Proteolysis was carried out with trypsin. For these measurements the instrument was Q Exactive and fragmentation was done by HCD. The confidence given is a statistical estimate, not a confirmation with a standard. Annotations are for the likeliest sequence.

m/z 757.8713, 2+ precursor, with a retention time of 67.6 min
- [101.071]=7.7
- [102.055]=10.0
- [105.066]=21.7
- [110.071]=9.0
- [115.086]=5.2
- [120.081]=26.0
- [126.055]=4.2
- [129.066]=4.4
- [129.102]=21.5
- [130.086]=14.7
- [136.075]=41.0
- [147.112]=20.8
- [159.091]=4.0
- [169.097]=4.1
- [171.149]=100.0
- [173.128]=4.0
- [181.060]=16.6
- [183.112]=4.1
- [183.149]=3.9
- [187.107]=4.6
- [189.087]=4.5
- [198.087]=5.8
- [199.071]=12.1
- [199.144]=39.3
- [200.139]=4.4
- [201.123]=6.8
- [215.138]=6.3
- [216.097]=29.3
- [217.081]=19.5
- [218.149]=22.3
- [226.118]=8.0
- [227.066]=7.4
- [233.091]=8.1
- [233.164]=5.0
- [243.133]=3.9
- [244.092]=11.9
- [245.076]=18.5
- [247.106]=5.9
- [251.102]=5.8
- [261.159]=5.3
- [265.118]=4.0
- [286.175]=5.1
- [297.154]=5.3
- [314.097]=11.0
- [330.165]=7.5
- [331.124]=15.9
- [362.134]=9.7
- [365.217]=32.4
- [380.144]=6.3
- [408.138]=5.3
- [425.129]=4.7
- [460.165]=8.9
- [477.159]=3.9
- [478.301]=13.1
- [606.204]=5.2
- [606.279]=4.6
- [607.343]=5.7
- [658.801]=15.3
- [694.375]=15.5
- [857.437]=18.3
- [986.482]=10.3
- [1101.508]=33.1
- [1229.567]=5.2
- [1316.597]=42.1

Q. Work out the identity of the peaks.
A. 171.15 is a2 | 1316.60 is y11 | 136.08 is immonium Y | 199.14 is b2 | 1101.51 is y9 | 365.22 is y3 | 216.10 is int SQ | 120.08 is immonium F | 218.15 is y2 | 129.10 is y1-H2O | 147.11 is y1 | 217.08 is int SE | 245.08 is int DE | 857.44 is y7 | 331.12 is int SQD | 694.38 is y6 | 658.80 is y11^2+ | 130.09 is y1-NH3 | 478.30 is y4 | 199.07 is int SE-H2O | 244.09 is int QD | 986.48 is y8 | 102.06 is immonium E | 362.13 is int EYS-H2O | 460.17 is int SQDE | 233.09 is int YS-H2O | 101.07 is immonium Q | 330.17 is int SEI | 227.07 is int DE-H2O | 201.12 is y2-NH3 | 380.14 is int EYS | 215.14 is int EI-CO | 251.10 is int YS | 198.09 is int SQ-H2O | 607.34 is y5 | 408.14 is int DEY | 261.16 is int IF | 1229.57 is y10 | 286.18 is b3 | 233.16 is int IF-CO | 187.11 is int VS | 606.28 is y10-H2O^2+ | 189.09 is int SE-CO | 200.14 is y2-H2O | 169.10 is int VS-H2O | 243.13 is int EI

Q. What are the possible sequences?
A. VVSQDEYSEIFAK 99%

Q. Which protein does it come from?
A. Bm3562 (bma-prp-39, A0A0H5SKL7), residues 240 to 252.

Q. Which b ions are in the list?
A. b2 and b3.

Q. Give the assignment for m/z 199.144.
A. m/z 199.144: b2, the first 2 residues (VV), charge 1+.

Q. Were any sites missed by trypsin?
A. The peptide contains none.